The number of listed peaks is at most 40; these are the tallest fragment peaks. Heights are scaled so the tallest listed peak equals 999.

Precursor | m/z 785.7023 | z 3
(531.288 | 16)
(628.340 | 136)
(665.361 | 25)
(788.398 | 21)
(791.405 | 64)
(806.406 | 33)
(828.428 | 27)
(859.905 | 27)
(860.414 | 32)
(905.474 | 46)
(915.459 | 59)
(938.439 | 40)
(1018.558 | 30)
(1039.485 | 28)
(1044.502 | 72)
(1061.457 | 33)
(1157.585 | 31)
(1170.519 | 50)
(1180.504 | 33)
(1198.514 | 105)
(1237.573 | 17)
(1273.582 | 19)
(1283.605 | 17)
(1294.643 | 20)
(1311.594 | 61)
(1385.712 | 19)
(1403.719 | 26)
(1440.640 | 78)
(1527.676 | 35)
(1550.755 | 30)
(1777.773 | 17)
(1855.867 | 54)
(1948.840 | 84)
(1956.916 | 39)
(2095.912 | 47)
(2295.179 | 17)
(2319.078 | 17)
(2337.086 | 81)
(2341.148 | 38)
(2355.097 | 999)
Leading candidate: [Gln->pyro-Glu]-QSISTHSSYSHLESYSGNFLK
Conf.: firm, 99%
PTMs: cyclisation to pyroglutamate on the N-terminus | Molecular formula: C104H151N27O36 | Precursor error: +1.5 ppm | Organism: Mus musculus | Measured neutral mass: 2354.085 Da | Order not shown by the fragments: Q1-S4, S7-S10, G17-N18, L20-K21
Marked peaks:
665.36,y6
828.43,y7
915.46,y8
1044.50,y9
1157.59,y10
1294.64,y11
859.91,y15²⁺
1855.87,y16
1956.92,y17
1061.46,b10
1198.51,b11
1311.59,b12
1440.64,b13
1527.68,b14
1777.77,b16
1948.84,b18
2095.91,b19
1180.50,b11-H2O
1170.52,a11
1283.61,a12
2355.10,prec
860.41,y15²⁺ M+1

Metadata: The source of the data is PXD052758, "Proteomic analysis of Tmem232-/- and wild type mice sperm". In terms of species, the sample is from Mus musculus. The peptides come from proteins digested with trypsin. The mass spectrometer used for acquisition was timsTOF Pro. Charge deconvolution was applied to those fragments whose charge was readable.